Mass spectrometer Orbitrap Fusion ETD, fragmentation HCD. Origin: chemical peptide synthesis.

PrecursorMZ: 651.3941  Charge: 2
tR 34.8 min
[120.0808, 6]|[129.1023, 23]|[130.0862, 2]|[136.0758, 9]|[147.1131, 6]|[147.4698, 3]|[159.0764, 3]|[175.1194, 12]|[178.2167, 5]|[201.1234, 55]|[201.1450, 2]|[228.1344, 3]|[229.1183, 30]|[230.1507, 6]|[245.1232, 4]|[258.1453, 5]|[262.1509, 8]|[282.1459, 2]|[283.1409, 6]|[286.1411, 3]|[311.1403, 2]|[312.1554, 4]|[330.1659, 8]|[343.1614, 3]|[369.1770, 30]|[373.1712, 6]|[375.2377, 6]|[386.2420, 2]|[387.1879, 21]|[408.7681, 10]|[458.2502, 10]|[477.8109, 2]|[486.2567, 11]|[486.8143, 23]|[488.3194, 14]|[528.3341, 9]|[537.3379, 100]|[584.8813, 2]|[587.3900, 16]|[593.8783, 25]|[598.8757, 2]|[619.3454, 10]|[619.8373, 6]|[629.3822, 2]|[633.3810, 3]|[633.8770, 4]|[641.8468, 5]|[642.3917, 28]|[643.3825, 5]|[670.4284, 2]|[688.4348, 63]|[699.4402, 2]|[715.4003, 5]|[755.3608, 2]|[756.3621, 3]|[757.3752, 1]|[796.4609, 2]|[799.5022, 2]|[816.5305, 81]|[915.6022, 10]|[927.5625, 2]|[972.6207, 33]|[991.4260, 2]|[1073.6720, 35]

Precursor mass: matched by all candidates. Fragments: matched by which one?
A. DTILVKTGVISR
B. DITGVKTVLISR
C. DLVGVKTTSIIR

B fits best. Number of matched b and y ions: 10 for A, 19 for B and 6 for C.

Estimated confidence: 0.99
Fragment assignments: 159.0764 [int(TG)], 175.1194 [y1], 201.1234 [a2], 229.1183 [b2], 230.1507 [int(KT)], 245.1232 [y2-NH3], 258.1453 [int(TGV)], 262.1509 [y2], 312.1554 [b3-H2O], 330.1659 [b3], 369.1770 [b4-H2O], 375.2377 [y3], 386.2420 [int(TGVK)], 387.1879 [b4], 408.7681 [y7(2+)], 477.8109 [y9-H2O(2+)], 486.2567 [b5], 486.8143 [y9(2+)], 488.3194 [y4], 528.3341 [y10-H2O(2+)], 537.3379 [y10(2+)], 587.3900 [y5], 593.8783 [y11(2+)], 642.3917 [prec-H2O(2+)], 670.4284 [y6-H2O], 688.4348 [y6], 715.4003 [b7], 796.4609 [b8-H2O], 799.5022 [y7-NH3], 816.5305 [y7], 915.6022 [y8], 972.6207 [y9], 1073.6720 [y10]